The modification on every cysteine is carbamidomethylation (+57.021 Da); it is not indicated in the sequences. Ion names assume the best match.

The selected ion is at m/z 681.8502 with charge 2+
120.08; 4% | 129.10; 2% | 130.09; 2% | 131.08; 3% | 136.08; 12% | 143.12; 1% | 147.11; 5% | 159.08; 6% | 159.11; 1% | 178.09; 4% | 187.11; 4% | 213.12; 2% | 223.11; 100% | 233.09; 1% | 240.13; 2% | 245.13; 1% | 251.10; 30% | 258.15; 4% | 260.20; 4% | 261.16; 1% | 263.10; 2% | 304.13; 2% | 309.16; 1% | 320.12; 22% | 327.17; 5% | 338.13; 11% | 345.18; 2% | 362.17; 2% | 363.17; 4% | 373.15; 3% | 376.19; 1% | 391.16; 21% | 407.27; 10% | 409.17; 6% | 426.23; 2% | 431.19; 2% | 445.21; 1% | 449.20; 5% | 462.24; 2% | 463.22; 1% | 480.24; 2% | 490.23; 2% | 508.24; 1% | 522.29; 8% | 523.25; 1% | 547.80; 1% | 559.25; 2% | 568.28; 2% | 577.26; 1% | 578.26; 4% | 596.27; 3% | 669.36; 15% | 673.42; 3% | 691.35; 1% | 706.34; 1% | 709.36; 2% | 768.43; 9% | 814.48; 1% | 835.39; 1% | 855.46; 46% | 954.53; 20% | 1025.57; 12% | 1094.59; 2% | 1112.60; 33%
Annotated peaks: 120.08 = imm(F), 129.10 = y1-H2O, 130.09 = y1-NH3, 131.08 = internal-SA-CO, 136.08 = imm(Y), 147.11 = y1, 159.08 = internal-SA, 159.11 = internal-VS-CO, 187.11 = internal-VS, 223.11 = a2, 233.09 = b2-H2O, 240.13 = internal-SAV-H2O, 251.10 = b2, 258.15 = internal-SAV, 260.20 = y2, 261.16 = internal-FL, 263.10 = internal-FD, 320.12 = b3-H2O, 338.13 = b3, 345.18 = internal-SAVS, 362.17 = internal-VFD, 376.19 = internal-DFL, 391.16 = b4-H2O, 407.27 = y3, 409.17 = b4, 449.20 = internal-SVFD, 480.24 = a5, 490.23 = b5-H2O, 508.24 = b5, 522.29 = y4, 523.25 = internal-FDFL, 547.80 = y10-H2O^2, 577.26 = b6-H2O, 669.36 = y5, 768.43 = y6, 855.46 = y7, 954.53 = y8, 1025.57 = y9, 1094.59 = y10-H2O, 1112.60 = y10
Top hit: SYSAVSVFDFLK, probability 99%
Elemental formula: C65H95N13O19
Calculated mass: 1361.6867 Da
Backbone bonds with an ion: 10 of 11
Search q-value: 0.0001
From protein: Histidinol dehydrogenase (hisD, P73058)
Stretches of unproven order: S1-Y2

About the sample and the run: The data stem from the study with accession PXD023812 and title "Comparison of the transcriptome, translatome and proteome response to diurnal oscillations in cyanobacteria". Organism(s): Synechocystis sp. PCC 6803 substr. GT-I. Conditions of this sample: strain: PCC 6803 substrain GT-I; material: cells; medium: BG-11; setting: turbidostat photobioreactor, artificial day-night light regime, 7% CO2. Enzyme: trypsin. The peptide ions were fragmented by HCD; the mass spectrometer was Q Exactive HF.